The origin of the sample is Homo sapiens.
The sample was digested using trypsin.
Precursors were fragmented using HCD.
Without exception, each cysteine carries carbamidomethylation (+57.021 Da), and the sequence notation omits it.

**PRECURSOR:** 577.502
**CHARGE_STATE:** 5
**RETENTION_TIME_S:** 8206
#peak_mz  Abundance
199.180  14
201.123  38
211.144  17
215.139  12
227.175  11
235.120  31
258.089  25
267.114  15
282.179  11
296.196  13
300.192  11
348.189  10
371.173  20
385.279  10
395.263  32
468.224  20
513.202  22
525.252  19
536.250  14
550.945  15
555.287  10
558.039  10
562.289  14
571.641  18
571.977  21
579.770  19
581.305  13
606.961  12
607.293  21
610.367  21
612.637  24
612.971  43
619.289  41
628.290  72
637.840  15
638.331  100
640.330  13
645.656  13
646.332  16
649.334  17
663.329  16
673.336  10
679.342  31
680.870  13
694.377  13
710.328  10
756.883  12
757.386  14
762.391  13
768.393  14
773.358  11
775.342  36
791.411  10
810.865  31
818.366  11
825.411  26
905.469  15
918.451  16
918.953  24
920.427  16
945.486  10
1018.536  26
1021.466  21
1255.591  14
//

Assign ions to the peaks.
y6+ = 663.329, y8+ = 905.469, y9+ = 1018.536, y13++ = 756.883, y14++ = 825.411, y15++ = 918.451, y15+++ = 612.637, y16+++ = 645.656, y17+++ = 679.342, y20+++ = 768.393, b2+ = 211.144, b3+ = 371.173, b4+ = 468.224, b5+ = 581.305, b6+ = 638.331, y15+++ M+1 = 612.971, y13++ M+1 = 757.386, y15++ M+1 = 918.953

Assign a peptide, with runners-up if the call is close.
LPCPLGPLTVWHEEHVLNKNEATTK (0.99)

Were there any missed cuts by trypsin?
Yes; the enzyme missed 1, after K19.